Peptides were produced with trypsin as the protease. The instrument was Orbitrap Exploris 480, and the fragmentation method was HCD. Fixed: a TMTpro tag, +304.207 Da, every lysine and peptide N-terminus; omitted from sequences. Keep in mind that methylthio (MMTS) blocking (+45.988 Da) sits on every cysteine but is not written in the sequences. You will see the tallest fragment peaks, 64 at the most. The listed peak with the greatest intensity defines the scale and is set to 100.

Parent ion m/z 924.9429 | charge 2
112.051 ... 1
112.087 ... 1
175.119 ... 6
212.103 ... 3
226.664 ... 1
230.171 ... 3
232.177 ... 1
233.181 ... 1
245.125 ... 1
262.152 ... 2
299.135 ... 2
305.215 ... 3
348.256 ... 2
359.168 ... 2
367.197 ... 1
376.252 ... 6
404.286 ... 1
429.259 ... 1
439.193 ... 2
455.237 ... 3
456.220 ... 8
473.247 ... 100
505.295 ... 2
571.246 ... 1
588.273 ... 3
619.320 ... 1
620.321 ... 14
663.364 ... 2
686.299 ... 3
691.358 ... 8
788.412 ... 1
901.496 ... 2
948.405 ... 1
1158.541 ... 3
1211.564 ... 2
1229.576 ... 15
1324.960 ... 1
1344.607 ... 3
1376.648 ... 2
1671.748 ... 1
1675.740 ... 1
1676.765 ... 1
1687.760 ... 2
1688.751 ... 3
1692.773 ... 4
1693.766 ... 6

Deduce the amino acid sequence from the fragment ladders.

The precursor ion (m/z 924.9429, charge 2+) has a neutral mass of 1847.871 Da.

y ions in order from the C-terminus, measured from water plus a proton (19.018):
y1 175.119: +156.101 = R
y2 262.152: +87.033 = S
y4 473.247: +211.095 = possibly N + P
y5 588.273: +115.026 = D
y 948.405: +360.132 = residues left unassigned
y 1158.541: +210.136 = possibly L/I + P
y 1229.576: +71.035 = A
y 1344.607: +115.031 = D
The last y ion falls 504.27 short of MH+, which corresponds to possibly A + E, after taking off the terminal +304.21

b series (read from the N-terminus; start 1.007, a proton):
b1 376.252: +375.245 = A with the terminal +304.21
b2 505.295: +129.043 = E
b3 620.321: +115.026 = D
b4 691.358: +71.037 = A
b5 788.412: +97.054 = P
b6 901.496: +113.084 = L/I
b 1376.648: +475.152 = residues left unassigned

Partial sequence: AEDAPL(360.132 Da)D(211.095 Da)SR. Any L could be I.

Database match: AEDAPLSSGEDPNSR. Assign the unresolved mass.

Gap 360.132 -> SSGE (360.128)
Gap 211.095 -> PN (211.096)
The peptide's calculated mass is 1847.882 Da.

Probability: 0.99
Fragment annotation:
175.12  y1 +R
262.15  y2 +S
473.25  y4 +PN
588.27  y5 +D
948.41  y9
1158.54  y11 +PL
1229.58  y12 +A
1344.61  y13 +D
376.25  b1 +A
505.30  b2 +E
620.32  b3 +D
691.36  b4 +A
788.41  b5 +P
901.50  b6 +L
1376.65  b11
245.13  y2-17
359.17  y3-17
455.24  y4-18
456.22  y4-17
571.25  y5-17
1211.56  y12-18
348.26  a1
663.36  a4
212.10  internal PN
299.14  internal PNS
112.09  R-17 immonium
305.22  whole tag